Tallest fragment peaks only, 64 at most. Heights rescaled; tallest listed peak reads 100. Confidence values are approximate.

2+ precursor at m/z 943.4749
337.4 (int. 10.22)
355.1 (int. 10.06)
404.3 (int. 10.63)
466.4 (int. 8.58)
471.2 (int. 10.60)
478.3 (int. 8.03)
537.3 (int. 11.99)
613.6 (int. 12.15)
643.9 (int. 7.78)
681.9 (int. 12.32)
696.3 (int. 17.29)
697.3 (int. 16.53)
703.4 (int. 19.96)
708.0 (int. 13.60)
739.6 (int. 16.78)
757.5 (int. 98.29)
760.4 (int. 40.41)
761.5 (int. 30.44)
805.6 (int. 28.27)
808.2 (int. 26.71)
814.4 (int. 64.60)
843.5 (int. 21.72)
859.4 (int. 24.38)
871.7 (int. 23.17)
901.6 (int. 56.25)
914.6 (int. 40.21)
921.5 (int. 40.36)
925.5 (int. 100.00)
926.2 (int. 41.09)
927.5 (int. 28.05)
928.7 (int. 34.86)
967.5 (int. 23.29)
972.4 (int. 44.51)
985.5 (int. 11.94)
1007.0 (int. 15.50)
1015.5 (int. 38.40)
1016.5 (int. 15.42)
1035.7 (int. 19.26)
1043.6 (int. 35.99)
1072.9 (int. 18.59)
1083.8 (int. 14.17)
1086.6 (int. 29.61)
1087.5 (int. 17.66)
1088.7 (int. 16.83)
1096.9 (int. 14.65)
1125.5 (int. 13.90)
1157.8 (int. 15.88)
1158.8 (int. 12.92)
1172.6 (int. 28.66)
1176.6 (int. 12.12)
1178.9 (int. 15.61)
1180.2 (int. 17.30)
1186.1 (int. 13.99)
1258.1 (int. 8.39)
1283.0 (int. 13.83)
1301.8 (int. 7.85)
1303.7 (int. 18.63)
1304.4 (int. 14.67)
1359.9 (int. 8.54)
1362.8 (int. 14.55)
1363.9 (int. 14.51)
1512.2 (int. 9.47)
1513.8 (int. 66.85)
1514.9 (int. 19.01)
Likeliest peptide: TGLTPLMEAASGGYAEVGR[Label:13C(6)]
Posterior probability: 99%
Next best: none in contention
Mods: a heavy SILAC label on R19; Monoisotopic mass: 1884.9347 Da; Precursor error: +0.3 ppm; Backbone bonds with an ion: 11 of 18; Measured neutral mass: 1884.935 Da
Matched peaks: y7 or y15++ 757.5; y15 1513.8; y8 814.4; y9 901.6; y10 972.4; b9 914.6; y11 1043.6; y12 1172.6; y16++ 808.2; b10-H2O 967.5; b8 843.5; y15 isotope 1514.9; y13 1303.7; y5 537.3; b10 985.5; y3 337.4; y4 466.4

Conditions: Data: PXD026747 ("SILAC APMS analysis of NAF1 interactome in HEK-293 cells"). The sample under study is from Homo sapiens. Affinity purification of GFP-tagged H/ACA RNP proteins (NAF1, NHP2, GAR1) from inducible HEK293 cells with SILAC labelling against control cells without the tagged protein. The aim is to map the interactome and the assembly intermediates of box H/ACA RNPs. Conditions of this sample: strain: Flp-In T-REx 293; material: cells; time: 3 h induction. The proteins had been digested by trypsin. Tandem mass spectra were obtained on LTQ Orbitrap Elite. Fragment tolerance: 0.5 m/z.